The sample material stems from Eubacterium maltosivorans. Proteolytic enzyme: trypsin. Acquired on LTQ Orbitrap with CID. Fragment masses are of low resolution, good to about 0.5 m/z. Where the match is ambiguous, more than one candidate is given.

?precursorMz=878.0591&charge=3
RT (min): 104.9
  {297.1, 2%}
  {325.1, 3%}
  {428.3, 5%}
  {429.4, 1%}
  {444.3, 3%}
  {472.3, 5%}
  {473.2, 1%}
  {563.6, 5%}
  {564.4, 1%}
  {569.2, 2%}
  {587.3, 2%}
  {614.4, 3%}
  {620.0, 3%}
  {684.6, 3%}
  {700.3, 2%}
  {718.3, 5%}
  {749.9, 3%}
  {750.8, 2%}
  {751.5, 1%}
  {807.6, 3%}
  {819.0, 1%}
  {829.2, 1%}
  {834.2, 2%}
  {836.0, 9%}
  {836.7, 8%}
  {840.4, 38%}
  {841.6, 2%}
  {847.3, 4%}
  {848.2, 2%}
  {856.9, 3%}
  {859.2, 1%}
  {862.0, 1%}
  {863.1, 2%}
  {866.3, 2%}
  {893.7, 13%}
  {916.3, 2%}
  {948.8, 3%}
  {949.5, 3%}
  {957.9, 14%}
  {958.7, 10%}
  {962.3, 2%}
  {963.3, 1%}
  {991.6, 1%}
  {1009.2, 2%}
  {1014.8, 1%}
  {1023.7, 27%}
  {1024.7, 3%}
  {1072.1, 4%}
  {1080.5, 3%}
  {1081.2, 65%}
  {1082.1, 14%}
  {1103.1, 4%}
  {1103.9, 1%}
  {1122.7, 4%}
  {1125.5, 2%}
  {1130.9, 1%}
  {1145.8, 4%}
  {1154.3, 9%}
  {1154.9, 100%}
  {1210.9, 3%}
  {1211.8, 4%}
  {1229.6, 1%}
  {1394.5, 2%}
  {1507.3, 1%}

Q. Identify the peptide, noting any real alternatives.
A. GGPIFDMEDGDMEIGM(+15.99)GIHGEPGVR (99%)

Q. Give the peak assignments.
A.
  325.1 b4
  428.3 y4
  429.4 y4 M+1
  444.3 a5
  472.3 b5
  473.2 b5 M+1
  569.2 b6-H2O
  587.3 b6
  614.4 y6
  620.0 y12^2
  684.6 y13^2
  718.3 b7
  749.9 y14^2
  807.6 y15^2
  836.0 y16^2
  840.4 y23^3
  893.7 y17^2
  957.9 y18^2
  962.3 b9
  963.3 b9 M+1
  1023.7 y19^2
  1072.1 y20-H2O^2
  1081.2 y20^2
  1103.1 b21^2
  1154.9 y21^2

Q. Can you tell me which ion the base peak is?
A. m/z 1154.9 represents y21^2, namely the last 21 residues (FDMEDGDMEIGMGIHGEPGVR), charge 2+.

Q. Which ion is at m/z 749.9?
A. Assignment for m/z 749.9: y14^2, i.e. the last 14 residues (MEIGMGIHGEPGVR), charge 2+.

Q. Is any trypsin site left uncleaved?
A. No missed sites.

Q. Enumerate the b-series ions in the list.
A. b4, b5, b6, b7, b9 and b21.